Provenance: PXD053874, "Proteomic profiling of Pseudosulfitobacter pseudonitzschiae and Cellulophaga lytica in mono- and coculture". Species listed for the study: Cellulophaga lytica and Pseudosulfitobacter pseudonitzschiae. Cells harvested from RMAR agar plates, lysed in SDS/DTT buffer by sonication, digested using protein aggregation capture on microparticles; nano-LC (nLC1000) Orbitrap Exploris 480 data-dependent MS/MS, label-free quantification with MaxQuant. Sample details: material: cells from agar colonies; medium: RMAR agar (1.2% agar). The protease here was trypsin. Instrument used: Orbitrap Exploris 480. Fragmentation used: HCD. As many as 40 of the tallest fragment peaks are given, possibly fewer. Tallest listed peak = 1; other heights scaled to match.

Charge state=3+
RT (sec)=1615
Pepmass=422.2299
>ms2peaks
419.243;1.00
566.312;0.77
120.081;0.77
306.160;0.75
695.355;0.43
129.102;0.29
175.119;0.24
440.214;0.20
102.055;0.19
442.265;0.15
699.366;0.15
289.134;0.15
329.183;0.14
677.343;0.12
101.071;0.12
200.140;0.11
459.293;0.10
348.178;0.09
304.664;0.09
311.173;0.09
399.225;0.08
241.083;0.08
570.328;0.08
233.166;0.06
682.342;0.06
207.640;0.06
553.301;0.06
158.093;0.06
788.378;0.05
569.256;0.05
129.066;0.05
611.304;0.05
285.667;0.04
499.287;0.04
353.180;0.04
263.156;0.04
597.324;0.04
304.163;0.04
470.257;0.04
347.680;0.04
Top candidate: AKELQEFIMR (high)
Molecular formula: C56H93N15O16S
Precursor mass error: +2.6 ppm
Share of listed intensity explained: 80%
Cleavages seen: 9 of 9
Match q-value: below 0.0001
Species: Cellulophaga lytica
Stretches of unproven order: none
Peak assignments: 101.071 imm Q, 102.055 imm E, 120.081 imm F, 158.093 y1-NH3, 175.119 y1, 200.140 b2, 285.667 b5 2+, 289.134 y2-NH3, 306.160 y2, 311.173 b3-H2O, 329.183 b3, 348.178 y5 2+, 419.243 y3, 442.265 b4, 499.287 internal KELQ, 553.301 b5-NH3, 566.312 y4, 570.328 b5, 597.324 y9 2+, 677.343 y5-H2O, 682.342 b6-NH3, 695.355 y5, 699.366 b6